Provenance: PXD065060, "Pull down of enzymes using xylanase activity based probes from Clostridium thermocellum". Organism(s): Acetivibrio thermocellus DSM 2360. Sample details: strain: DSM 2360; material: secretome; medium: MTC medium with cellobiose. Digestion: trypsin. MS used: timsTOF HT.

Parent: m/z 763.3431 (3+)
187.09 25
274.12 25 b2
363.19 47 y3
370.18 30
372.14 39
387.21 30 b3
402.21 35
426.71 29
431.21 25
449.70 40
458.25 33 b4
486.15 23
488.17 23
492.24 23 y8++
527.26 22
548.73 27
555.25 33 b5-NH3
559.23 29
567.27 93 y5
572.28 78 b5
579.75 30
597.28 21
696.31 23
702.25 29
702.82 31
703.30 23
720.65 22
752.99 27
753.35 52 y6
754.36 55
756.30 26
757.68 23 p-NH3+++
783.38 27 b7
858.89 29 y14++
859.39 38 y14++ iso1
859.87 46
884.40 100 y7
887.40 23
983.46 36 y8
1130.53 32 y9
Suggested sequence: IC(cam)LANPNC(cam)NTFVMWGFTDK (high, 90%)
Intensity explained: 50%; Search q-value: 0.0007; Organism: Acetivibrio thermocellus; Observed mass: 2287.007 Da; Residues the ladder does not order: I1-C2, P6-N7, C8-T10, G15-F16, T17-K19